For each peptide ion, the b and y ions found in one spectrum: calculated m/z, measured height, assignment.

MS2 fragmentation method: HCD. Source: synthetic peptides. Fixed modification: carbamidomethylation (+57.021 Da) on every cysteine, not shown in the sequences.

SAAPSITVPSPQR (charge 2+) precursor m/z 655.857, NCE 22
159.076|400 b_2
230.114|700 b_3
400.230|200 y_3
414.198|100 b_5
487.262|100 y_4
527.282|700 b_6
541.304|9999 y_10^2
576.822|2400 y_11^2
584.315|5000 y_5
628.330|400 b_7
683.383|900 y_6
727.398|900 b_8
784.431|2700 y_7
897.515|400 y_8
984.547|300 y_9
1081.600|1300 y_10

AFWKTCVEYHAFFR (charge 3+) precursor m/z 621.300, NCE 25
175.119|1100 y_1
219.113|2600 b_2
322.187|200 y_2
339.180|2700 y_5^2
405.192|800 b_3
420.711|3798 y_6^2
447.221|200 b_7^2
469.256|1700 y_3
485.233|400 y_7^2
533.287|400 b_4
534.767|500 y_8^2
540.293|5400 y_4
593.273|300 b_9^2
614.782|1899 y_9^2
634.335|400 b_5
661.803|2099 b_10^2
665.306|7900 y_10^2
677.352|3601 y_5
697.322|1000 b_11^2
729.353|8700 y_11^2
770.856|300 b_12^2
794.365|500 b_6
822.393|9999 y_12^2
840.415|1999 y_6
844.390|300 b_13^2
893.434|400 b_7
895.927|400 y_13^2
969.458|1600 y_7
1022.476|1000 b_8
1068.526|800 y_8
1185.540|900 b_9
1228.557|300 y_9
1329.604|600 y_10

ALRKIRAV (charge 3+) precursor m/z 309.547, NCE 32
118.086|600 y_1
185.128|200 b_2
189.123|400 y_2
341.230|600 b_3
345.224|1999 y_3
369.758|300 b_6^2
371.756|3100 y_6^2
428.298|9999 y_7^2
458.309|2400 y_4
469.325|600 b_4
586.404|2600 y_5

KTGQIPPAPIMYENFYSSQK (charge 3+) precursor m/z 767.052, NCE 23
147.113|2524 y_1
362.203|1413 y_3
397.232|909 b_8^2
445.758|7475 b_9^2
449.235|3029 y_4
502.300|4848 b_10^2
528.314|6967 b_5
567.821|6264 b_11^2
583.262|3838 y_9^2
612.299|3435 y_5
648.782|3132 y_10^2
649.352|1111 b_12^2
753.850|8183 y_12^2
759.367|3232 y_6
770.895|1313 b_14^2
793.457|9999 b_8
844.429|3332 b_15^2
873.410|4748 y_7
886.422|5556 y_15^2
1002.453|5756 y_8
1003.594|4243 b_10
1134.634|2424 b_11
1165.516|5756 y_9
1296.557|3535 y_10

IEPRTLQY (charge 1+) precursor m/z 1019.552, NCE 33
182.081|3798 y_1
310.140|6699 y_2
597.336|2800 b_5
710.420|9999 b_6
838.478|7001 b_7

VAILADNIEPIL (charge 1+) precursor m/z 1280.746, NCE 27
171.113|100 b_2
245.186|600 y_2
284.197|1800 b_3
342.239|4199 y_3
397.281|1200 b_4
468.318|1700 b_5
471.281|1600 y_4
583.345|1999 b_6
697.388|6699 b_7
810.472|9999 b_8
813.435|200 y_7
884.472|300 y_8
939.515|7597 b_9
997.556|400 y_9
1036.567|700 b_10
1110.641|100 y_10
1149.651|1000 b_11

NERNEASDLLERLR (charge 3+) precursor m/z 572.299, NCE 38
175.119|2500 y_1
222.656|1600 y_3^2
244.093|700 b_2
287.177|200 y_4^2
288.203|700 y_2
322.143|500 b_5^2
343.719|600 y_5^2
357.662|200 b_6^2
400.194|700 b_3
400.261|9999 y_6^2
401.178|100 b_7^2
444.304|200 y_3
457.775|300 y_7^2
458.691|400 b_8^2
501.291|700 y_8^2
514.237|300 b_4
536.809|1500 y_9^2
573.347|500 y_4
601.330|600 y_10^2
643.279|1200 b_5
658.352|1400 y_11^2
686.431|400 y_5
714.347|1000 b_12^2
770.889|200 b_13^2
801.349|200 b_7
916.375|3401 b_8
1029.460|400 b_9
1271.586|100 b_11

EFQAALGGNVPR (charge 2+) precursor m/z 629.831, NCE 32
175.119|300 y_1
272.172|2199 y_2
277.118|500 b_2
300.167|100 y_6^2
356.709|100 y_7^2
371.240|300 y_3
405.177|1300 b_3
476.214|800 b_4
485.283|300 y_4
542.305|1600 y_5
547.251|600 b_5
599.326|9999 y_6
660.335|100 b_6
712.410|6098 y_7
783.447|5000 y_8
854.484|4699 y_9
982.543|1100 y_10

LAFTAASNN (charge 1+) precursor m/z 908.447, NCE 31
133.061|1625 y_1
185.128|5497 b_2
247.104|4751 y_2
332.197|3874 b_3
334.136|4126 y_3
405.173|5126 y_4
433.245|5873 b_4
476.210|3750 y_5
504.282|9999 b_5
575.319|4751 b_6
577.258|2250 y_6

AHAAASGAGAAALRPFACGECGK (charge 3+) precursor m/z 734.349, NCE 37
147.113|700 y_1
204.134|1400 y_2
209.103|9999 b_2
280.140|4699 b_3
351.178|1400 b_4
364.165|2400 y_3
422.215|400 b_5
493.208|100 y_4
509.247|200 b_6
550.229|700 y_5
566.268|100 b_7
637.305|100 b_8
694.327|300 b_9
710.260|500 y_6
718.842|100 y_13^2
754.361|200 y_14^2
781.297|400 y_7
782.872|500 y_15^2
818.390|300 y_16^2
846.901|600 y_17^2
890.417|1200 y_18^2
925.935|500 y_19^2
961.454|900 y_20^2
996.973|900 y_21^2
1025.418|1100 y_9
1181.519|600 y_10
1294.603|500 y_11
1365.640|700 y_12
1436.677|900 y_13
1507.714|200 y_14
1564.736|700 y_15
1692.794|100 y_17